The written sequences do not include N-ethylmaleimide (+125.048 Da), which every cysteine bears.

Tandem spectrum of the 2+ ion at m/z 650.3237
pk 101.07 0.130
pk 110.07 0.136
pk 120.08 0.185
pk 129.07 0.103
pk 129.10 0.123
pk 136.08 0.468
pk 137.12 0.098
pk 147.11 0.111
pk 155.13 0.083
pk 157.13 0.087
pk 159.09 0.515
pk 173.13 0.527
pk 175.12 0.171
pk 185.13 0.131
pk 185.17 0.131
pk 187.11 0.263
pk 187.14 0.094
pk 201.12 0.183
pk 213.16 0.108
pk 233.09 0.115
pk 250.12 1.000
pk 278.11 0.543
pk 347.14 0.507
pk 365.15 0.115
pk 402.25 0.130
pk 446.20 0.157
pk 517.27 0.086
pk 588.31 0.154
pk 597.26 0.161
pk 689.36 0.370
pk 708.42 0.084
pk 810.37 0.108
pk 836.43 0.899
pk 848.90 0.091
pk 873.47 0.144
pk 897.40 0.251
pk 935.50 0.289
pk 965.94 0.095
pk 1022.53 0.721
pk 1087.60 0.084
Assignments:
175.12	y1
402.25	y3
517.27	y4
588.31	y5
689.36	y6
836.43	y7
935.50	y8
1022.53	y9
278.11	b2
365.15	b3
347.14	b3-H2O
446.20	b4-H2O
250.12	a2
187.11	SV internal
101.07	immonium Q
120.08	immonium F
136.08	immonium Y
Top candidate: NYSVFTADQVR [0.99]
Mods: none
Monoisotopic mass: 1298.6255 Da
Explained intensity: 63%
Backbone bonds with an ion: 8 of 10
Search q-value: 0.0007
Protein match: RE67794p (Dmel\CG7246, Q9W397)
Protein's organism: Drosophila melanogaster
Order taken from the database: N1-Y2, Q9-V10

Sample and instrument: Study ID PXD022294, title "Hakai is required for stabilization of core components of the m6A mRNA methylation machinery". Biological source: Drosophila melanogaster. Sample details: strain: S2R+; material: cells; silac mix: Hakai knockdown (heavy) vs lacZ control knockdown (light), forward. Digestion of the proteins employed trypsin. For these measurements the instrument was Q Exactive Plus and fragmentation was done by HCD.